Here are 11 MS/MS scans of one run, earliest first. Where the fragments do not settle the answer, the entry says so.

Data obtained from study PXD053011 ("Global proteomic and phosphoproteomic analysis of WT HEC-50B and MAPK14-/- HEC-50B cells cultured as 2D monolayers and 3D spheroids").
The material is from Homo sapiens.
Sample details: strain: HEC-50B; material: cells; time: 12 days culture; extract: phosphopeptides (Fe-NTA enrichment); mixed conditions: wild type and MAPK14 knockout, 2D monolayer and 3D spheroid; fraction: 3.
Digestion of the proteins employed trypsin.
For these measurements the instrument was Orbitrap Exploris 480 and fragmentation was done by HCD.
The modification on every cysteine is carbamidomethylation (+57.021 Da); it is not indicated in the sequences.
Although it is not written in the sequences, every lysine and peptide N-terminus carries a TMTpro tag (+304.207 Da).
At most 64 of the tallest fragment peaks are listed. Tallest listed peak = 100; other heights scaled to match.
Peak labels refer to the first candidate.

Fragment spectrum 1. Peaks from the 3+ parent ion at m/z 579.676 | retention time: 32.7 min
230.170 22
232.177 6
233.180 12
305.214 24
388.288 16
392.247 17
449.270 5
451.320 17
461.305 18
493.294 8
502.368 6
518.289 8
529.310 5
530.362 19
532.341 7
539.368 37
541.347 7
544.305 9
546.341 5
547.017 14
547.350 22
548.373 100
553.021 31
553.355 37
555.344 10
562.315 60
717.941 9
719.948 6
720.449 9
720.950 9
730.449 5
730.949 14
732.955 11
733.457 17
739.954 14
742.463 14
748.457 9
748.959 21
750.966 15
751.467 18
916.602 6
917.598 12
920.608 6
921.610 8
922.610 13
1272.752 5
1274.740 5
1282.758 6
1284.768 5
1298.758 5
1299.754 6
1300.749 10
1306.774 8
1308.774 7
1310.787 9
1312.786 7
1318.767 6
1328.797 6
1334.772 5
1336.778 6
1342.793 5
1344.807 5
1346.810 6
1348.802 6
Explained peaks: y1 451.320; y2 548.373; y4++ 539.368; b1 392.247; b2 493.294; y2-H2O 530.362; b3-H3PO4 562.315; b5-H3PO4++ 546.341; prec-H3PO4+++ 547.017; whole tag 305.214; prec-H3PO4+++ M+1 547.350
Proposed sequence: STS(+79.97)PKPK, probability 0.98
PTMs: phosphorylation on S3
Molecular formula: C56[13C]21H133N12[15N]6O23P
Share of listed intensity explained: 38%
Species: Homo sapiens

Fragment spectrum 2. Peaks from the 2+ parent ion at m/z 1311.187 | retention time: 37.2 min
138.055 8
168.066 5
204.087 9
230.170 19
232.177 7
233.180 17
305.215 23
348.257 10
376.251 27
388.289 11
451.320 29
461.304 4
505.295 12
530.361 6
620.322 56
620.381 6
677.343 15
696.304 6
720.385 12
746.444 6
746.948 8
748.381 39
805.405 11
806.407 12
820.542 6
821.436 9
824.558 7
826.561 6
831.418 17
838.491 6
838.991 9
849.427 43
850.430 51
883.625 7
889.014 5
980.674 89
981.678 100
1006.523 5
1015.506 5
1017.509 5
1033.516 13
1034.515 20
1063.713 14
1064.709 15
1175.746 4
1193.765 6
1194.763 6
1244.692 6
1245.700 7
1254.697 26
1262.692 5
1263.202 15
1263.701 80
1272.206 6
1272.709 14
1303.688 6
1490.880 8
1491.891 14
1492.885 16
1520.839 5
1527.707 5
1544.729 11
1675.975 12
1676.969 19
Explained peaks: y1 451.320; y2 883.625; y3 980.674; b1 376.251; b2 505.295; b3 620.322; b4 677.343; b5 748.381; b6 849.427; b8 1033.516; y4-H3PO4 1063.713; y8-H3PO4 1490.880; b6-H2O 831.418; b8-H2O 1015.506; a1 348.257; a5 720.385; a6 821.436; whole tag 305.215; y3 M+1 981.678; y4-H3PO4 M+1 1064.709; y8-H3PO4 M+1 1491.891; y8-H3PO4 M+2 1492.885
Proposed sequence: AEDGATPSPSNET(+79.97)PKK, probability 0.90; AEDGATPSPS(+79.97)NETPKK, probability 0.05
The doubt is over which residue is modified.
PTMs: phosphorylation on T13
Molecular formula: C91[13C]21H185N22[15N]6O40P
Share of listed intensity explained: 54%
Species: Homo sapiens

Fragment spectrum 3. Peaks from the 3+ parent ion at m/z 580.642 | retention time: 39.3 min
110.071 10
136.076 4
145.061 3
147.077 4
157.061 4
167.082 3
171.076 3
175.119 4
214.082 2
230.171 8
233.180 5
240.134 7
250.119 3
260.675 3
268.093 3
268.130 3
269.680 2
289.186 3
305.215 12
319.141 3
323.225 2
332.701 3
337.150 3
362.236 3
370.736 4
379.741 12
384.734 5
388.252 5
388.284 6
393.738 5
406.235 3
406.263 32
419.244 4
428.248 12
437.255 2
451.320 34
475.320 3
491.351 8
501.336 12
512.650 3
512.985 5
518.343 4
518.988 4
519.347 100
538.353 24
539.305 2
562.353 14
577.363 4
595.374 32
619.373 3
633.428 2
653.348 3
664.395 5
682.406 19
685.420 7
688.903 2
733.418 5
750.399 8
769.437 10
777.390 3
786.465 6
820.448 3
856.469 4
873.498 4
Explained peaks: y1 451.320; y2 538.353; y2++ 269.680; y3 595.374; y4 682.406; y5 769.437; y6 856.469; b1 406.263; b2 519.347; y2-H2O++ 260.675; y3-H2O 577.363; y3-H2O++ 289.186; y4-H2O 664.395; y4-H2O++ 332.701; b2-H2O 501.336; b4-H3PO4 685.420; b5-H3PO4 786.465; b6-H3PO4 873.498; a2 491.351; internal-SG 145.061; whole tag 305.215
Proposed sequence: TLPS(+79.97)TSSSGSK, probability 0.90; TLPST(+79.97)SSSGSK, probability 0.10
The doubt is over which residue is modified.
PTMs: phosphorylation on S4
Molecular formula: C58[13C]14H125N14[15N]4O28P
Share of listed intensity explained: 62%
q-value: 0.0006
Species: Homo sapiens

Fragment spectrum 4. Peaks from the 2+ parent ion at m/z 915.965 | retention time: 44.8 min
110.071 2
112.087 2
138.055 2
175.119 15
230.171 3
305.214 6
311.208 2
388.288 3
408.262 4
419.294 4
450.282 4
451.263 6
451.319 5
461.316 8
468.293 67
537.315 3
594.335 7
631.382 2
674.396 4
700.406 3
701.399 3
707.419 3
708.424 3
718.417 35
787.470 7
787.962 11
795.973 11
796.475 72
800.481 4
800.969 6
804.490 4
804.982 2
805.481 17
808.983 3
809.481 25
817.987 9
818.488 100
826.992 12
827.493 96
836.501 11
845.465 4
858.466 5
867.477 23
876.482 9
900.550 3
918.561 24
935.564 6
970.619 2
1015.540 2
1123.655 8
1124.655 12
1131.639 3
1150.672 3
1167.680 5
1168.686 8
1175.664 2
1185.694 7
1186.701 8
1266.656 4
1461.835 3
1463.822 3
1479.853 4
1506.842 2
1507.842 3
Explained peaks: y1 175.119; y4 468.293; y9 1015.540; b1 461.316; y4-H2O 450.282; y4-NH3 451.263; y5-H3PO4 537.315; y6-H3PO4 594.335; y7-H3PO4 707.419; b3-H2O 631.382; b4-H3PO4 718.417; immonium R-NH3 112.087; whole tag 305.214
Proposed sequence: RSTS(+79.97)PIIGS(+79.97)PPVR, probability 0.75; RS(+79.97)TSPIIGS(+79.97)PPVR, probability 0.15; RST(+79.97)SPIIGS(+79.97)PPVR, probability 0.05
The doubt is over which residue is modified.
Species: Homo sapiens

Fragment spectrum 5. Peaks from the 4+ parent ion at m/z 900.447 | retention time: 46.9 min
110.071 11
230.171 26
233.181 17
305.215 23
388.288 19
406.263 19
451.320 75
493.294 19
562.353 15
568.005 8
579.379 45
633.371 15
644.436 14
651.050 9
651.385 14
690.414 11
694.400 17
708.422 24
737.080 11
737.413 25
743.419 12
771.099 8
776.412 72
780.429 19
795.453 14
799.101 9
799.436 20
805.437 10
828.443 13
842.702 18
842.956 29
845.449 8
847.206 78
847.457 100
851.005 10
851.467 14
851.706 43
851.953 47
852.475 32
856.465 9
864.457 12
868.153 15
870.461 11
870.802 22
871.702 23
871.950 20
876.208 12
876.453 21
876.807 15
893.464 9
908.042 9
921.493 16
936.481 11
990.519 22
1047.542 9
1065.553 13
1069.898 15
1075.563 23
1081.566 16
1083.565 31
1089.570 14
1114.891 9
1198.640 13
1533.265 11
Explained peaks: y1 451.320; y2 579.379; y3 708.422; y4 795.453; y5 852.475; b1 406.263; b2 493.294; b5 776.412; b7++ 633.371; y3-H2O 690.414; y6-H3PO4 921.493; y8-H3PO4 1065.553; b11-H3PO4++ 851.005; a3 562.353; immonium H 110.071; whole tag 305.215
Proposed sequence: TSPADGKPRLS(+79.97)LHEEEGSS(+79.97)GSEQK, probability 0.85; TSPADGKPRLS(+79.97)LHEEEGS(+79.97)SGSEQK, probability 0.15
The doubt is over which residue is modified.
PTMs: phosphorylation on S11 and phosphorylation on S19
Molecular formula: C127[13C]21H245N35[15N]6O57P2
Share of listed intensity explained: 31%
Species: Homo sapiens

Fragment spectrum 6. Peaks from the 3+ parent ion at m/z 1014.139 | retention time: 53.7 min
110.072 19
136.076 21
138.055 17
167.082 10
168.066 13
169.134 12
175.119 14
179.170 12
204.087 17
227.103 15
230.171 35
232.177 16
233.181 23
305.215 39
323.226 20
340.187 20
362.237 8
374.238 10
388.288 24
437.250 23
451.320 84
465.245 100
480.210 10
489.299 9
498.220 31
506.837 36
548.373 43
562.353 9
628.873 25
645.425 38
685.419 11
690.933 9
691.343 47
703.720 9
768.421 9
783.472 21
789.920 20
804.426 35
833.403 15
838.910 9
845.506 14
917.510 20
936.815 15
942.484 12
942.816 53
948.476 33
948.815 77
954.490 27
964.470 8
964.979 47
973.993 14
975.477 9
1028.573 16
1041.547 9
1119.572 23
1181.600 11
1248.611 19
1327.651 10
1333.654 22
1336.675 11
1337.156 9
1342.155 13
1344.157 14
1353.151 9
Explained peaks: y1 451.320; y3++ 506.837; y5++ 628.873; b1 465.245; b3 691.343; b4 804.426; b5 917.510; b7 1119.572; b8 1248.611; a1 437.250; internal-PEI 340.187; whole tag 305.215
Proposed sequence: CPEILSDESS(+79.97)S(+79.97)DEDEKK, probability 0.45; CPEILSDES(+79.97)S(+79.97)SDEDEKK, probability 0.30; CPEILSDES(+79.97)SS(+79.97)DEDEKK, probability 0.25
The doubt is over which residue is modified.
Species: Homo sapiens

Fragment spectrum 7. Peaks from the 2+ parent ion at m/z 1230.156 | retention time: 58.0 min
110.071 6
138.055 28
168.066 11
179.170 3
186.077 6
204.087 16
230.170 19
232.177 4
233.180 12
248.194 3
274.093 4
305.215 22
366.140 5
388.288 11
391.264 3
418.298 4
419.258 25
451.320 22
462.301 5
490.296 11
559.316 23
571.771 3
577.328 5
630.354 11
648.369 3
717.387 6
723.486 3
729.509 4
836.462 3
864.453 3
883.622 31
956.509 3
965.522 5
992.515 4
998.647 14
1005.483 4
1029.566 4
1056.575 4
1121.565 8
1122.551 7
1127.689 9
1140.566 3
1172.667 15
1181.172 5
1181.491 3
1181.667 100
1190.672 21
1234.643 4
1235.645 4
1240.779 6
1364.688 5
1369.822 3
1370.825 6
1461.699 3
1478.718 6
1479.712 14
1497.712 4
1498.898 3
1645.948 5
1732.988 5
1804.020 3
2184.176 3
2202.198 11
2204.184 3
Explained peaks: y1 451.320; y2 883.622; y3 998.647; y4 1127.689; y5 1240.779; y6 1369.822; b1 419.258; b2 490.296; b3 577.328; b4 648.369; b3-H2O 559.316; b4-H2O 630.354; b5-H3PO4 717.387; b6-H3PO4 864.453; b7-H3PO4 992.515; b8-H3PO4 1121.565; b9-H3PO4 1234.643; b11-H3PO4 1478.718; a1 391.264; a2 462.301; prec-H3PO4++ 1181.172; whole tag 305.215; b9-H3PO4 M+1 1235.645
Proposed sequence: NASAS(+79.97)FQELEDKK, probability 0.98
PTMs: phosphorylation on S5
Molecular formula: C86[13C]21H175N20[15N]6O36P
Share of listed intensity explained: 38%
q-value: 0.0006
Species: Homo sapiens

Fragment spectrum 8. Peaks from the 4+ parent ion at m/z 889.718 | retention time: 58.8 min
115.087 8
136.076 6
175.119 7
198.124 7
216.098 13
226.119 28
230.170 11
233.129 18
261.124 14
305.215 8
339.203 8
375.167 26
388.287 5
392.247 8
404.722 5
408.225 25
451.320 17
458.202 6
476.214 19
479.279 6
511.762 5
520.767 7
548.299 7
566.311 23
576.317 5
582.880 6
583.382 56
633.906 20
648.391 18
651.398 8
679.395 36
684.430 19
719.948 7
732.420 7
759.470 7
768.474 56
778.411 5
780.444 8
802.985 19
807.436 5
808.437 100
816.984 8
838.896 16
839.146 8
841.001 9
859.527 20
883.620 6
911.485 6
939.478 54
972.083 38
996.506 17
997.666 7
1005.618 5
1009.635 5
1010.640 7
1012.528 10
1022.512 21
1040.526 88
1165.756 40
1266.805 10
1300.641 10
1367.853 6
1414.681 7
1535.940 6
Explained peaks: y1 451.320; y2 883.620; y3 997.666; y5 1165.756; y5++ 583.382; y6 1266.805; y6++ 633.906; y7 1367.853; y7++ 684.430; y8++ 719.948; y9 1535.940; y9++ 768.474; b1 392.247; b2 479.279; b3 566.311; b4 679.395; b5 808.437; b6 939.478; b7 1040.526; b9 1300.641; b10 1414.681; y9-H2O++ 759.470; y10-H3PO4++ 802.985; y11-H3PO4++ 859.527; y13-H3PO4++ 972.083; b3-H2O 548.299; b7-H2O 1022.512; a4 651.398; a5 780.444; a6 911.485; a7 1012.528; internal-PQ-CO 198.124; internal-NT 216.098; internal-PQ 226.119; internal-PY-CO 233.129; internal-PY 261.124; internal-PQL 339.203; internal-PYN 375.167; internal-TPYN 476.214; immonium Y 136.076; whole tag 305.215
Proposed sequence: SSSLEMTPYNTPQLS(+79.97)PATTPANKK, probability 0.99
PTMs: phosphorylation on S15
Molecular formula: C134[13C]21H255N32[15N]6O51PS
Share of listed intensity explained: 81%
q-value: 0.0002
Species: Homo sapiens

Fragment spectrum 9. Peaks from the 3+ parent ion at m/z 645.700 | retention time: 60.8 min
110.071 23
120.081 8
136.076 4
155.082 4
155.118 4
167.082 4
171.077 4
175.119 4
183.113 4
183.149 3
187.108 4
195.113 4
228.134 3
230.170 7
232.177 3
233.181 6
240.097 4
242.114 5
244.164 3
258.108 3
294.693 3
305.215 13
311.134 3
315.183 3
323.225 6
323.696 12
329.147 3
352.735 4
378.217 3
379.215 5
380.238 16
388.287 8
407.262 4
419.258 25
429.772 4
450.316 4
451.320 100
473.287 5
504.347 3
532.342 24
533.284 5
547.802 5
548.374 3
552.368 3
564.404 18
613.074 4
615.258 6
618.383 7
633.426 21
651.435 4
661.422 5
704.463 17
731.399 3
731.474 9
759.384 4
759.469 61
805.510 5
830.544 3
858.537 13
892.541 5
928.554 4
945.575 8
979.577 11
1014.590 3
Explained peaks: y1 451.320; y2 564.404; y3 731.399; b1 419.258; b2 532.342; b4 759.469; b5 858.537; b6 945.575; y3-H3PO4 633.426; y4-H3PO4 704.463; y4-H3PO4++ 352.735; y5-H3PO4 805.510; y6-H3PO4 892.541; y7-H3PO4 979.577; b7-H2O 1014.590; a2 504.347; a4 731.474; a5 830.544; internal-VS 187.108; internal-LN 228.134; whole tag 305.215
Proposed sequence: NLNLVSSTAS(+79.97)IK, probability 0.98
PTMs: phosphorylation on S10
Molecular formula: C69[13C]14H146N17[15N]4O28P
Share of listed intensity explained: 62%
Species: Homo sapiens

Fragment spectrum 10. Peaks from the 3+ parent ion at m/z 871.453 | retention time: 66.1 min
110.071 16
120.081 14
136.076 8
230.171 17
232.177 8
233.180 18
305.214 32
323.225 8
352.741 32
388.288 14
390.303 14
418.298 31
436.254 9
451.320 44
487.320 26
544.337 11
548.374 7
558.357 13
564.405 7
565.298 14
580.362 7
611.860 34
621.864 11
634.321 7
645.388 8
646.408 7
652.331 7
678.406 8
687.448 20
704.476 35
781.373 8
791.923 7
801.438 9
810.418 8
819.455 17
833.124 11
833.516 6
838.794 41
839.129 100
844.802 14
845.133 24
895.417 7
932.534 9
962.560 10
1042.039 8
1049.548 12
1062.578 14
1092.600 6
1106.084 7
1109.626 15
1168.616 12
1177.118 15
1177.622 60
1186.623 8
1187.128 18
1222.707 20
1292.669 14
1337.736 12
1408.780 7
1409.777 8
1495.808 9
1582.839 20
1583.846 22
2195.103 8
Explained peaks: y1 451.320; y3 704.476; y3++ 352.741; y4 833.516; y5 962.560; y6 1109.626; y7 1222.707; y7++ 611.860; y8 1337.736; y9 1408.780; y10 1495.808; y11 1582.839; y11++ 791.923; b1 418.298; y3-NH3 687.448; y6-NH3 1092.600; b2-H3PO4 487.320; b3-H3PO4 558.357; b4-H3PO4 645.388; b6-H3PO4 819.455; b7-H3PO4 932.534; b11-H3PO4 1292.669; a1 390.303; prec-H3PO4+++ 838.794; immonium F 120.081; whole tag 305.214; prec-H3PO4+++ M+1 839.129; y9 M+1 1409.777; y11 M+1 1583.846
Proposed sequence: LS(+79.97)ASSSISSADLFEEPRK, probability 0.90; LSAS(+79.97)SSISSADLFEEPRK, probability 0.05
The doubt is over which residue is modified.
PTMs: phosphorylation on S2
Molecular formula: C98[13C]14H185N24[15N]4O40P
Share of listed intensity explained: 60%
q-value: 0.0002
Species: Homo sapiens

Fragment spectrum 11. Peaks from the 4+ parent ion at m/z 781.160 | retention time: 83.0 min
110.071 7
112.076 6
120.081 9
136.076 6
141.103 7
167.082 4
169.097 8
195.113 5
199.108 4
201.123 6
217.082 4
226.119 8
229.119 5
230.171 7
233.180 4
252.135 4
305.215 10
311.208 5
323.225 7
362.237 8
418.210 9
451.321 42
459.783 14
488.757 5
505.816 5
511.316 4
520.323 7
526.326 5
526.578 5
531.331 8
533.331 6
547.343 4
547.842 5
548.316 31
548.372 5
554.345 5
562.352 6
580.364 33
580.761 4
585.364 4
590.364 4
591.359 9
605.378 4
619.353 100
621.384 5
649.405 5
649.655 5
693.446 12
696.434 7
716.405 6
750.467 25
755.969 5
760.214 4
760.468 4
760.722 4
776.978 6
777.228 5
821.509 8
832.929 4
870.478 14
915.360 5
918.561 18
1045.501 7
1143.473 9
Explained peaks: y1 451.321; y2 580.364; y3 693.446; y4 750.467; y5 821.509; y6 918.561; y6++ 459.783; b1 362.237; b2 548.316; b3 619.353; b4 716.405; b6 870.478; y2-H2O 562.352; a2 520.323; a3 591.359; internal-AP-CO 141.103; internal-AP 169.097; internal-PP 195.113; internal-TP 199.108; internal-LD-CO 201.123; internal-DT 217.082; internal-PAG 226.119; internal-LD 229.119; internal-PPG 252.135; whole tag 305.215
Proposed sequence: GWAPPGPS(+79.97)PSSGALDLLDTPAGLEK, probability 0.55; GWAPPGPSPSSGALDLLDT(+79.97)PAGLEK, probability 0.15; GWAPPGPSPSS(+79.97)GALDLLDTPAGLEK, probability 0.10; GWAPPGPSPS(+79.97)SGALDLLDTPAGLEK, probability 0.10
The doubt is over which residue is modified.
Species: Homo sapiens